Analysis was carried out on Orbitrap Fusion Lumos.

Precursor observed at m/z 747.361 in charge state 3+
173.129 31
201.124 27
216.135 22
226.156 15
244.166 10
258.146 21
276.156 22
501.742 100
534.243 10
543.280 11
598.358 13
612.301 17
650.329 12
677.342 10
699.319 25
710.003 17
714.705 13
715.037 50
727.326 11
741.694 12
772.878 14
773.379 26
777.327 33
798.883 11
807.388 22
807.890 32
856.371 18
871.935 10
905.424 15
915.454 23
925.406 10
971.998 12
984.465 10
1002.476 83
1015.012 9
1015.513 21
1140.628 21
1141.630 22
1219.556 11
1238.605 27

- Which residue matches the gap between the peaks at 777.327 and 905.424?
  The gap is 128.097, which matches lysine (K), residue mass 128.095.

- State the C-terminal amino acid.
  Lysine [K].

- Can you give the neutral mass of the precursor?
  Computed: 2239.061 Da. Method: (m/z − 1.00728) × 3.

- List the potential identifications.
  ISLSKS[+79.9663]PTKTDPKNEEEEK, 98%

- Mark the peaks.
  a2 (173.129) | b2 (201.124) | internal-SK (216.135) | internal-PK (226.156) | y2-H2O (258.146) | y2 (276.156) | y8 2+ (501.742) | y4 (534.243) | internal-PTKTD (543.280) | b6-H3PO4 (598.358) | precursor-H3PO4 3+ (714.705) | internal-PKNEEE (727.326) | precursor-NH3 3+ (741.694) | y13 2+ (772.878) | y13 2+ M+1 (773.379) | y6 (777.327) | y14-H3PO4 2+ (807.388) | y14-H3PO4 2+ M+1 (807.890) | y14 2+ (856.371) | y7 (905.424) | y8-H2O (984.465) | y8 (1002.476) | y18-H3PO4 2+ (1015.012) | y18-H3PO4 2+ M+1 (1015.513) | b11-H3PO4 (1140.628) | b11-H3PO4 M+1 (1141.630) | b11 (1238.605)

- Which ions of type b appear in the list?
  b2 and b11.